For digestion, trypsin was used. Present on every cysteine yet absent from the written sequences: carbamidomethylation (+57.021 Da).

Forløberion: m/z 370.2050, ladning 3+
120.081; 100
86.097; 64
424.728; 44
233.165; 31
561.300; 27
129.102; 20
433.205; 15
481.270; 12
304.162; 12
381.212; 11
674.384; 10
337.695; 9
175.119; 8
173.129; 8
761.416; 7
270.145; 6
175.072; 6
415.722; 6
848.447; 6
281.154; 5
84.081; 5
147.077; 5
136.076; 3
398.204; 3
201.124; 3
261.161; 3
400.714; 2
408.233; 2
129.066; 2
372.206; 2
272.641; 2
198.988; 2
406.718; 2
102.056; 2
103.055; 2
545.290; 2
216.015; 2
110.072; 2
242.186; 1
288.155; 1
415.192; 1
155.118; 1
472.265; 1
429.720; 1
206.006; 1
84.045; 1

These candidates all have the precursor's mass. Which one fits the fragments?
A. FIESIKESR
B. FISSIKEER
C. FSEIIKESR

Answer: B

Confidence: 0.99
What each peak is:
mz,ion
120.081,immonium F
86.097,immonium L/I
424.728,y7++
233.165,a2+
561.300,y4+
433.205,y3+
481.270,y8++
304.162,y2+
381.212,y6++
674.384,y5+
337.695,y5++
175.119,y1+
173.129,internal IS-CO
761.416,y6+
270.145,internal ISS-H2O
175.072,internal SS
415.722,y7-H2O++
848.447,y7+
281.154,y4++
84.081,immonium K-NH3
147.077,internal SS-CO
201.124,internal IS
261.161,b2+
372.206,y6-H2O++
272.641,y4-NH3++
102.056,immonium E
242.186,internal IK
288.155,internal ISS
415.192,y3-H2O+
472.265,y8-H2O++
84.045,immonium E-H2O